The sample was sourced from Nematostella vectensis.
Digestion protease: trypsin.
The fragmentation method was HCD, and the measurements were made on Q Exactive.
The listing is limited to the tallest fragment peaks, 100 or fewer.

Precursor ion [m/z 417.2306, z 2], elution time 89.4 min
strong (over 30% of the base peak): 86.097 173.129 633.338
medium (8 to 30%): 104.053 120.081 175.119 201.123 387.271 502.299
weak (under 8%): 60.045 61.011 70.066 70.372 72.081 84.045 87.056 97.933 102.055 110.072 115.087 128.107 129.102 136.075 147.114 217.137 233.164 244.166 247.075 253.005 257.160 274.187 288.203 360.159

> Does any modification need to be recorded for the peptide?
Modifications to report: none.

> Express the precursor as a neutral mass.
The value is 832.447 Da, the product of (m/z − 1.00728) and 2.

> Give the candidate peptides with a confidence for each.
SLMDLVR, 0.99

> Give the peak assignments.
* 175.119 = y1
* 274.187 = y2
* 387.271 = y3
* 502.299 = y4
* 633.338 = y5
* 201.123 = b2
* 257.160 = y2-NH3
* 60.045 = a1
* 173.129 = a2
* 247.075 = int MD
* 360.159 = int LMD
* 72.081 = imm(V)
* 86.097 = imm(L/I)
* 104.053 = imm(M)

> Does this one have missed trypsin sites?
Missed cleavages: none.